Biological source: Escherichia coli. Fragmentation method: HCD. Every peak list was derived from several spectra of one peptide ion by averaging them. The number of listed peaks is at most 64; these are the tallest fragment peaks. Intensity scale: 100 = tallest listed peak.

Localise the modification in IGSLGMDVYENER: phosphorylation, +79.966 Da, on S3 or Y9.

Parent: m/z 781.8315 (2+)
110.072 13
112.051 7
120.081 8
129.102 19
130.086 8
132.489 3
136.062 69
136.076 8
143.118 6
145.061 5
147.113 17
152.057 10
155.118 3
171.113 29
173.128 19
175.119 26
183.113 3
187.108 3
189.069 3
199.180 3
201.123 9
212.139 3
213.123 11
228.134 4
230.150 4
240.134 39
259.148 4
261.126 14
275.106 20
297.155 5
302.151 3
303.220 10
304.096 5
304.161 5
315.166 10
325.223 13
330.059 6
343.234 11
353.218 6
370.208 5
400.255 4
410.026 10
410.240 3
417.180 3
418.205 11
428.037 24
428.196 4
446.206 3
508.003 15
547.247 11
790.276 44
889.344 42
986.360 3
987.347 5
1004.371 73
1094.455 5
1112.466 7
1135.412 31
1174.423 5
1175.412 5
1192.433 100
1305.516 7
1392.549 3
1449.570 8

The location is Y9: IGSLGMDVY(ph)ENER. Fits Y9, not S3: y5 at 790.276, y7 at 1004.371 and y9 at 1192.433.

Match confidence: 0.99
Ion assignments:
y1 175.12
y2 304.16
y3 418.21
y4 547.25
y5 790.28
y6 889.34
y7 1004.37
y8 1135.41
y9 1192.43
y10 1305.52
y11 1392.55
y12 1449.57
b2 171.11
y7-H2O 986.36
y7-NH3 987.35
y9-H2O 1174.42
y9-NH3 1175.41
b3-H2O 240.13
b4-H2O 353.22
b5-H2O 410.24
a2 143.12
a3 230.15
int(GS) 145.06
int(SL-CO) 173.13
int(SL-H2O) 183.11
int(GM) 189.07
int(SL) 201.12
int(LGM) 302.15
int(GMD) 304.10
int(GSLG) 315.17
int(LGMD) 417.18
Imm-Y 136.08